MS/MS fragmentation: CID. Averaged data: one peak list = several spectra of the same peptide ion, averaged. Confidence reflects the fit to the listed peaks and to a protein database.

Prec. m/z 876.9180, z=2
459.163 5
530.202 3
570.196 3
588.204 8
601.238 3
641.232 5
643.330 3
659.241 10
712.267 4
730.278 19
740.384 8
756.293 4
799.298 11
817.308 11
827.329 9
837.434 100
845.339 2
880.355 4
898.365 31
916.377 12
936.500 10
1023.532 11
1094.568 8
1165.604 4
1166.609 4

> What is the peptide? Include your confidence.
EEEAEAASVPPPQAAEK
Estimated confidence: 99%

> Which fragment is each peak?
837.434: y8, 898.365: b9-H2O, 730.278: b7, 916.377: b9, 1023.532: y10, 799.298: b8-H2O, 817.308: b8, 659.241: b6, 936.500: y9, 740.384: y7, 588.204: b5, 1094.568: y11, 459.163: b4, 641.232: b6-H2O, 1166.609: y12 13C, 712.267: b7-H2O, 1165.604: y12, 570.196: b5-H2O, 643.330: y6

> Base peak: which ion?
m/z 837.434 is labelled y8, which refers to the last 8 residues (PPPQAAEK), charge 1+.

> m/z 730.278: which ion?
The peak at m/z 730.278 is b7: the first 7 residues (EEEAEAA), charge 1+.

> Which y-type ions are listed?
y6, y7, y8, y9, y10, y11 and y12.